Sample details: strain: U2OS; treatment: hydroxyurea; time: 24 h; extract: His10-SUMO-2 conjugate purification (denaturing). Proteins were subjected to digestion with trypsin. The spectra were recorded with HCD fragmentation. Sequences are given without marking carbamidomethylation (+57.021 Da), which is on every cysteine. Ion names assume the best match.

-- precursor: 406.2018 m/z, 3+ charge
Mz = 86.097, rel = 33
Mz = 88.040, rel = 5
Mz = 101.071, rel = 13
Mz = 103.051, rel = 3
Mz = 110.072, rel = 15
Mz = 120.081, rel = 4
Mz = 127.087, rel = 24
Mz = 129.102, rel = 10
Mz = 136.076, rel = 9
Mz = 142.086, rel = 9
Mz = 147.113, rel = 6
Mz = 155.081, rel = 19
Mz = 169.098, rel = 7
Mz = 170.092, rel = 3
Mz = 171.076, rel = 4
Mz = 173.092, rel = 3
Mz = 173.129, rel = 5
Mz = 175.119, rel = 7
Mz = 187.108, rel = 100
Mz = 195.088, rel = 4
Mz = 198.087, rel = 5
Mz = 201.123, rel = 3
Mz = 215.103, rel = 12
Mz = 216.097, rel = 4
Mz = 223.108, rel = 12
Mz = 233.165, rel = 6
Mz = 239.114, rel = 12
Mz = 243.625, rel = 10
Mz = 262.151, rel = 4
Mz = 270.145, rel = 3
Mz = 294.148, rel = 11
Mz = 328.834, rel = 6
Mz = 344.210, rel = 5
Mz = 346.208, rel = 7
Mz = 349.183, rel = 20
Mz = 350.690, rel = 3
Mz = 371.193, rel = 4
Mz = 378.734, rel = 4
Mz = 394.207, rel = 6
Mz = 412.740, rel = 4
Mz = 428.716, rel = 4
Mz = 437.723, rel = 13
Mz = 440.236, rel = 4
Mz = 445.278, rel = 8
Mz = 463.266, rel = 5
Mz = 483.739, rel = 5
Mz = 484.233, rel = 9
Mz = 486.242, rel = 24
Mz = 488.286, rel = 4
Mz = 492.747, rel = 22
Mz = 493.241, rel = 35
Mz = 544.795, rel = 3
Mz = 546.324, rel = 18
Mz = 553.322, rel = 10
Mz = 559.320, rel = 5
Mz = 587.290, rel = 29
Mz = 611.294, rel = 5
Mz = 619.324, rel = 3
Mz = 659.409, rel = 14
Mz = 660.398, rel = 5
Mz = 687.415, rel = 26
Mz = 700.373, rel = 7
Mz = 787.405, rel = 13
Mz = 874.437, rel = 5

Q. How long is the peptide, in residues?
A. Residue count: 11.

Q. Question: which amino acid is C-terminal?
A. Residue: arginine (R).

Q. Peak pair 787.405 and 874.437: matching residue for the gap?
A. They sit 87.032 apart, and that matches serine (S) (residue mass 87.032).

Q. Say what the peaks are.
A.
immonium L/I 86.097
a(1) 88.040
immonium Q 101.071
immonium H 110.072
int. SL-CO 173.129
y(1) 175.119
a(2) 187.108
int. QS-H2O 198.087
int. SL 201.123
b(2) 215.103
int. QS 216.097
int. TH 239.114
y(4)(2+) 243.625
y(2) 262.151
y(5)(2+) 294.148
y(3) 349.183
y(6)(2+) 350.690
y(7)(2+) 394.207
y(8)-H2O(2+) 428.716
y(8)(2+) 437.723
y(4) 486.242
y(9)-H2O(2+) 492.747
y(9)-NH3(2+) 493.241
y(5) 587.290
y(6) 700.373
y(7) 787.405
y(8) 874.437

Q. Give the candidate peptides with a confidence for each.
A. DVQSSLTHSSR, probability 99%